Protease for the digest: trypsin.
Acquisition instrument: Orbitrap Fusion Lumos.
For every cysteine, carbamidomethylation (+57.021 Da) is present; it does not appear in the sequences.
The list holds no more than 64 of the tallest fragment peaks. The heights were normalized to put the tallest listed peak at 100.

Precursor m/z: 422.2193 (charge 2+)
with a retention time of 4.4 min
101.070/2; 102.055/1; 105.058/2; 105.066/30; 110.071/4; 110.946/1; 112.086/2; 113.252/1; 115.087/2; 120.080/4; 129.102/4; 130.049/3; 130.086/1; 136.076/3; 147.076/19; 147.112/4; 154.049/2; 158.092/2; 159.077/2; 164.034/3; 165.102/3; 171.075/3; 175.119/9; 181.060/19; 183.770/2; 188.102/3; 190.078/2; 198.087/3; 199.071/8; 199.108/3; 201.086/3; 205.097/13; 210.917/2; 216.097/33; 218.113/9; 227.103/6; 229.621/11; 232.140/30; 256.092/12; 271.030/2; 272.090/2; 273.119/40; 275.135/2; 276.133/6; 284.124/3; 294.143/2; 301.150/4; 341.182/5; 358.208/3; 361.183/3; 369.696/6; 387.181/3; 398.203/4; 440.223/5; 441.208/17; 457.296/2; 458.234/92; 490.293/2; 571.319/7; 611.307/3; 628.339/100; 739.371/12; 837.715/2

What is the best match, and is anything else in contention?
SQGLPEGR - very high

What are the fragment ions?
175.119	y1
232.140	y2
361.183	y3
458.234	y4
229.621	y4 2+
571.319	y5
628.339	y6
216.097	b2
273.119	b3
158.092	y1-NH3
440.223	y4-H2O
441.208	y4-NH3
611.307	y6-NH3
739.371	y7-NH3
369.696	y7-H2O 2+
198.087	b2-H2O
199.071	b2-NH3
256.092	b3-NH3
188.102	a2
199.108	int. PE-CO
227.103	int. PE
284.124	int. PEG
101.070	Q immonium
102.055	E immonium
112.086	R-NH3 immonium